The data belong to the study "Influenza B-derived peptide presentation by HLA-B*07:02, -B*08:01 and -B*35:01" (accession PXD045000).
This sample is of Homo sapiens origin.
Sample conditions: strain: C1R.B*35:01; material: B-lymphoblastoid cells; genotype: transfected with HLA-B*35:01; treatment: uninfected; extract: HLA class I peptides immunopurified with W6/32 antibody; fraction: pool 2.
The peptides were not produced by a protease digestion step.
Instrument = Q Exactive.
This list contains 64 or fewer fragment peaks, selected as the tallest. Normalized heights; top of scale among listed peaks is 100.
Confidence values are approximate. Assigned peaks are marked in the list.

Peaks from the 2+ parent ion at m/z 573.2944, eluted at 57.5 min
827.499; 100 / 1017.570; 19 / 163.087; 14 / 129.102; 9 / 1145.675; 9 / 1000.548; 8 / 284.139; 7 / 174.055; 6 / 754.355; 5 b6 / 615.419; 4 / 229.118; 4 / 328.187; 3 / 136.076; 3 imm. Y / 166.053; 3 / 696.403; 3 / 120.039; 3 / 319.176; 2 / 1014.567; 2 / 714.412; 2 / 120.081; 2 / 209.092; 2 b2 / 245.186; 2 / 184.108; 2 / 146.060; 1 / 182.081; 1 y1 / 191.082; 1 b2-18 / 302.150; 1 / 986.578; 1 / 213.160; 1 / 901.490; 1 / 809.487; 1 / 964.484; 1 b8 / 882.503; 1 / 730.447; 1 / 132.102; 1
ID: (pyro)-QPRLM(ox)EPIY (prob. 90%)
Modified residues: cyclisation to pyroglutamate on the N-terminus and oxidation on M5
Chemical formula: C52H80N12O15S
Calculated mass: 1144.5587 Da
Mass error: +13.6 ppm
Share of listed intensity explained: 6%
Bond coverage: 3 of 8
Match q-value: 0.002
Source protein: Elongation factor 2 (EEF2, P13639)
Protein's organism: Homo sapiens
Measured neutral mass: 1144.574 Da